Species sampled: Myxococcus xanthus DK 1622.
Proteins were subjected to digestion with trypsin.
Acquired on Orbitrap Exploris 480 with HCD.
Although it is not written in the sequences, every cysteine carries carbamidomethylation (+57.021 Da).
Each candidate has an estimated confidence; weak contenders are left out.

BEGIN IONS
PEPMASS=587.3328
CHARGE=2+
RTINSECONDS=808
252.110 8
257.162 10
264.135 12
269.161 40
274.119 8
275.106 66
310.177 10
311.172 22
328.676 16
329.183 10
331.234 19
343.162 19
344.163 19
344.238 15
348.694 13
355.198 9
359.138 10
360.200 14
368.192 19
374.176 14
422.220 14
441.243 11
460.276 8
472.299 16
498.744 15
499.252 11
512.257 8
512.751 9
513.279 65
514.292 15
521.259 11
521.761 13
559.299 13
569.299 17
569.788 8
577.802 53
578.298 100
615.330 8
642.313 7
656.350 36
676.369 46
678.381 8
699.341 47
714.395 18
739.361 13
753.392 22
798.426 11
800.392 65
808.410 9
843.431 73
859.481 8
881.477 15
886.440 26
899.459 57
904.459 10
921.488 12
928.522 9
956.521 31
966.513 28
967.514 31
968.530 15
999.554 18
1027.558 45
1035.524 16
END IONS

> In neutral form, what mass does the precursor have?
Computed: 1172.651 Da. Method: (m/z − 1.00728) × 2.

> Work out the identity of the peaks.
y3 = 331.234, b7-H2O(2+) = 348.694, b8(2+) = 422.220, y4 = 460.276, b6 = 615.330, b7 = 714.395, b8 = 843.431, y9-H2O = 928.522, b9 = 956.521, y10-H2O = 999.554, b10 = 1027.558

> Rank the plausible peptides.
RANSVSVELAK, probability 0.95

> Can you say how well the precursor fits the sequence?
Using the theoretical m/z of 587.3329, one obtains an error of -0.2 ppm.

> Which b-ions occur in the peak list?
b6, b7, b8, b9 and b10.